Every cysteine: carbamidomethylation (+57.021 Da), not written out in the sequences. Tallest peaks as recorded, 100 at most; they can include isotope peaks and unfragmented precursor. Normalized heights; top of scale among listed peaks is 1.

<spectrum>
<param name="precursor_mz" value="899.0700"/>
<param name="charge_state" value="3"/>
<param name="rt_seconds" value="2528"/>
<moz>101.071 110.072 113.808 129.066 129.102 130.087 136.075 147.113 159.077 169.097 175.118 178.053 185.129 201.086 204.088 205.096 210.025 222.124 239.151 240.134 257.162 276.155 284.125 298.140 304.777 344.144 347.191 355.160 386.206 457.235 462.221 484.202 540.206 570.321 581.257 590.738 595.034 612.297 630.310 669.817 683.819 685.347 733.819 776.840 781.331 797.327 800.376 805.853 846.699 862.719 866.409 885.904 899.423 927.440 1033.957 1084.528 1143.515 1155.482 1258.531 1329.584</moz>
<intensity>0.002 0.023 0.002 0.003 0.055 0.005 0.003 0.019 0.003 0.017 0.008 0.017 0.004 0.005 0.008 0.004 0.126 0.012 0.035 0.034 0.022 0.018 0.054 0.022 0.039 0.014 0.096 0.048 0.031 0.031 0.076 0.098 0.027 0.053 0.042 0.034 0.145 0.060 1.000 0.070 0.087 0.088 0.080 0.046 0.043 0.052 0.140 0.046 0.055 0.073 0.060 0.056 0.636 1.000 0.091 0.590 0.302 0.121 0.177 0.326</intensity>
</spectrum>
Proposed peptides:
  KQEAIDDLGDSGHADSEPAEPADAEK: very high
Mods: none
Mass error: -0.4 ppm
Bonds covered: 17 of 25
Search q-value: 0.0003
Organism: Chlamydomonas reinhardtii
Observed mass: 2694.188 Da
Order not shown by the fragments: K1-Q2, L8-D10, S11-G12, S16-E17, P18-E20, P21-A22
What each peak is: y6 at 630.310, y9 at 927.440, y13 at 1329.584, y11 at 1143.515, y12 at 1258.531, b7 at 800.376, y23^2 at 1155.482, int(PADAE) at 484.202, y3 at 347.191, b6 at 685.347, b13^2 at 683.819, y14^2 at 733.819, y4 at 462.221, y6-18 at 612.297, y1-18 at 129.102, int(PAD) at 284.125, b5 at 570.321, y16-17^2 at 797.327, int(PADA) at 355.160, b15^2 at 776.840, y16^2 at 805.853, int(PAEPAD) at 581.257, b2-18 at 239.151, b2-17 at 240.134, b4 at 457.235, b3 at 386.206, Imm-H at 110.072, b2 at 257.162, int(EPA) at 298.140, y1 at 147.113, y2 at 276.155, int(PA) at 169.097, int(IDD) at 344.144, y1-17 at 130.087, int(EA) at 201.086, int(AI) at 185.129, Imm-Q at 101.071

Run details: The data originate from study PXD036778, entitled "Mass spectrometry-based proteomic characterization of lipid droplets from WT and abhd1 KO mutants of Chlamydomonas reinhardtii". Sample origin: Chlamydomonas reinhardtii. The protein sample was treated with trypsin for digestion. Which instrument? Q Exactive HF.